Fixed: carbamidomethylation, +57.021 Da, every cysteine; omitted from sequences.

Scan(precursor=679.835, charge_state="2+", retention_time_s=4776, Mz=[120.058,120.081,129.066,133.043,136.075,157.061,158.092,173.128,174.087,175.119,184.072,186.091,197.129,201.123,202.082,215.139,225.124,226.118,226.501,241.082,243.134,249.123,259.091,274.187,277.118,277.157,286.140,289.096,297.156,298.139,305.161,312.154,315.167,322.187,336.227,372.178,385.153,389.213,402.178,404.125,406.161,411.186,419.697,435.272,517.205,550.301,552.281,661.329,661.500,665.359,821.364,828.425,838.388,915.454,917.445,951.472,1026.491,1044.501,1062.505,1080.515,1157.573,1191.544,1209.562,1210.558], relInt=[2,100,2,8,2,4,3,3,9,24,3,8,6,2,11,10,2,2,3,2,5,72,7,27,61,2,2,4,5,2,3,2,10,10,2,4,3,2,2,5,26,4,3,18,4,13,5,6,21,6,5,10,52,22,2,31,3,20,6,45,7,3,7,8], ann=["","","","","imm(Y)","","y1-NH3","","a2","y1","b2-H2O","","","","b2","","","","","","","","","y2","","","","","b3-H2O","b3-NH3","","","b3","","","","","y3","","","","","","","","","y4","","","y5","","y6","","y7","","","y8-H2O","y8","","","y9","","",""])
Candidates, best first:
  NSLESYIYDVR | 99%
Molecular formula: C60H91N15O21 | Theoretical neutral mass: 1357.6514 Da | Bonds covered: 9 of 10 | From protein: Adenyl-nucleotide exchange factor sse1 (SSE1, A0ABP0B896) | Residues: 591-601

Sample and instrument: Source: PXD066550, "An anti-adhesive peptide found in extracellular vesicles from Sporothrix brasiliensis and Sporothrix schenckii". The sample is from Sporothrix sp. Protein cleavage by trypsin. These are HCD spectra acquired on Orbitrap Exploris 480.